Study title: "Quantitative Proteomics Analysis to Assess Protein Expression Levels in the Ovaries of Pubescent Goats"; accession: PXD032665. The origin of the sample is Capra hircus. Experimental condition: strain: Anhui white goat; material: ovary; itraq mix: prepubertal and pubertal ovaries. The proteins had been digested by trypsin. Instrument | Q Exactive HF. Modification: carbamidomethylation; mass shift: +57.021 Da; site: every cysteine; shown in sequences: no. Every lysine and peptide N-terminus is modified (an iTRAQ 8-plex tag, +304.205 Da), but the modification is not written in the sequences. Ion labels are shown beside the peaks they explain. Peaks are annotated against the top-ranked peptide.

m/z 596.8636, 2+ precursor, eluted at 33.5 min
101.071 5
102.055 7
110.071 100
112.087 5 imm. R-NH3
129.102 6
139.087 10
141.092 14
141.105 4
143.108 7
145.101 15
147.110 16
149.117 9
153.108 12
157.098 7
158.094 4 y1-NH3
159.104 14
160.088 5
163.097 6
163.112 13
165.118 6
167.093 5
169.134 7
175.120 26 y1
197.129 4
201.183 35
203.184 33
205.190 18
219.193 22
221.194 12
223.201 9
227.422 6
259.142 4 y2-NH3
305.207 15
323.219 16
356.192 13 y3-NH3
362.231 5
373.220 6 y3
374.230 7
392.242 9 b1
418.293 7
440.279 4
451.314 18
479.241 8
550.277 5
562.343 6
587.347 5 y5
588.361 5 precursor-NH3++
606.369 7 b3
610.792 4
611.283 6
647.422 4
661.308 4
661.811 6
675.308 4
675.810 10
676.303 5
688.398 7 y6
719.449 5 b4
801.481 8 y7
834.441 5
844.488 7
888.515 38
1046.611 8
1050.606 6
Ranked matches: {"SLTLTPTR": 0.90}
Precursor error: -0.3 ppm
Measured neutral mass: 1191.713 Da
Order taken from the database: P6-T7